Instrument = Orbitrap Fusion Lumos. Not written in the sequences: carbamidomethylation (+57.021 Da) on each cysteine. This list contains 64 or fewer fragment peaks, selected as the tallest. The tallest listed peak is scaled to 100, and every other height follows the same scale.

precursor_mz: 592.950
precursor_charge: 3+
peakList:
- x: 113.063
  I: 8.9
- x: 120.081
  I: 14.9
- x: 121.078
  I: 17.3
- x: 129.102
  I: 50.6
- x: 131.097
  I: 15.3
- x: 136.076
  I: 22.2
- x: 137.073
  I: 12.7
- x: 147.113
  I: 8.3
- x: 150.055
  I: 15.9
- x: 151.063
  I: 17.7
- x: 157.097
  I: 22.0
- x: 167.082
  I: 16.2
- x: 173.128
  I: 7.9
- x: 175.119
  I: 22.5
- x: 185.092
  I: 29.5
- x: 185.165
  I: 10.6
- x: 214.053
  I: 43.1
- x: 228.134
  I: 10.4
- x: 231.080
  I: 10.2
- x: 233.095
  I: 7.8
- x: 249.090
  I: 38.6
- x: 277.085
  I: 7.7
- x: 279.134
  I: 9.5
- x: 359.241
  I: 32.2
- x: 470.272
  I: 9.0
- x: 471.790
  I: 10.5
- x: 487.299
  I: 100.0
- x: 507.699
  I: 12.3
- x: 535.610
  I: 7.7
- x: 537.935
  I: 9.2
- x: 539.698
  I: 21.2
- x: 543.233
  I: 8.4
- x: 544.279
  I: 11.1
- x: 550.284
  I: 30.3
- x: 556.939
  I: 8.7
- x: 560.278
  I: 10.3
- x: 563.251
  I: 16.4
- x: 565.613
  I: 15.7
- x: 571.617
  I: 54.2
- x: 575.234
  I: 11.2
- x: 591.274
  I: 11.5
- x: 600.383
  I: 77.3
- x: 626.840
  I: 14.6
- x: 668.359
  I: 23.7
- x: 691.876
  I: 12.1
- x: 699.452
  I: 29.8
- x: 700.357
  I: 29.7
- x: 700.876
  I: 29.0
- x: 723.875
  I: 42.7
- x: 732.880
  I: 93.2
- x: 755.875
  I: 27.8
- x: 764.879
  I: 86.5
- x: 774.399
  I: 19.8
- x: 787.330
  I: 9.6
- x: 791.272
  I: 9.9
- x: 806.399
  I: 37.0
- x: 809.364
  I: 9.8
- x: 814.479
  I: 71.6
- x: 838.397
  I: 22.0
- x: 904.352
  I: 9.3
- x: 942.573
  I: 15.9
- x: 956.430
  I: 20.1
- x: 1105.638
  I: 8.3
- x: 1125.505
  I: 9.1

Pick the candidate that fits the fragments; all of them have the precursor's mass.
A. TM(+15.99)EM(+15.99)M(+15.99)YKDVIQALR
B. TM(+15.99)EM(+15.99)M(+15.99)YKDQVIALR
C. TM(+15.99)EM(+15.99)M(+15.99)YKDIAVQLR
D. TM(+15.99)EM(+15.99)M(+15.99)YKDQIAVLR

A, namely TM(+15.99)EM(+15.99)M(+15.99)YKDVIQALR.

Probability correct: 99%
Identified fragments: 136.076 -> Imm-Y; 175.119 -> y1; 185.092 -> b2-CH4SO; 231.080 -> b2-H2O; 249.090 -> b2; 277.085 -> int(M(+15.99)E); 359.241 -> y3; 470.272 -> y4-NH3; 471.790 -> y8 2+; 487.299 -> y4; 539.698 -> b8 2+; 571.617 -> p-CH4SO 3+; 600.383 -> y5; 626.840 -> y10 2+; 668.359 -> y11-CH4SO 2+; 699.452 -> y6; 700.357 -> y11 2+; 732.880 -> y12-CH4SO 2+; 755.875 -> y12-H2O 2+; 764.879 -> y12 2+; 806.399 -> y13-CH4SO 2+; 814.479 -> y7; 838.397 -> y13 2+; 942.573 -> y8; 1105.638 -> y9